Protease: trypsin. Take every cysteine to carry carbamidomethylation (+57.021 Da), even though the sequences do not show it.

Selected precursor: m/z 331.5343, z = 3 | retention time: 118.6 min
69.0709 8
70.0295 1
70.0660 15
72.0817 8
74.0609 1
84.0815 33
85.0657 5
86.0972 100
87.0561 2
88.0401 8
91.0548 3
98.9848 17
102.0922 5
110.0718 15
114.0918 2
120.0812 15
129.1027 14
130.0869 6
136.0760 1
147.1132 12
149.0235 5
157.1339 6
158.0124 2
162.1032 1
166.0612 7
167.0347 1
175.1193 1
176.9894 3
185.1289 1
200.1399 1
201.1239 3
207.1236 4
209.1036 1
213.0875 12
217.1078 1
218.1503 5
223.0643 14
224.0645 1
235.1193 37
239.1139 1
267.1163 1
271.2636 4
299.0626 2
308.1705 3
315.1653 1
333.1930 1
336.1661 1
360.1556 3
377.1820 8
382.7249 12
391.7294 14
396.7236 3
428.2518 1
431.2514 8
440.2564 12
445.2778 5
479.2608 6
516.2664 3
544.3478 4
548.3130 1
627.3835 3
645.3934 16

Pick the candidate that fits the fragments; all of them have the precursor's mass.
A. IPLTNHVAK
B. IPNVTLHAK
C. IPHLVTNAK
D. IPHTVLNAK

Choice D (IPHTVLNAK).

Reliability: near certain
Assigned peaks:
Imm-P	70.07
Imm-V	72.08
y1(2+)	74.06
Imm-K-NH3	84.08
Imm-L/I	86.10
Imm-N	87.06
Imm-H	110.07
y1-H2O	129.10
y1-NH3	130.09
y1	147.11
y2-H2O	200.14
y2-NH3	201.12
int(PH-CO)	207.12
y2	218.15
int(PH)	235.12
int(HT)	239.11
y3-NH3	315.17
int(PHT)	336.17
y7-H2O(2+)	382.72
y7(2+)	391.73
y4-NH3	428.25
y8-H2O(2+)	431.25
y8(2+)	440.26
y4	445.28
y5	544.35
y6-H2O	627.38
y6	645.39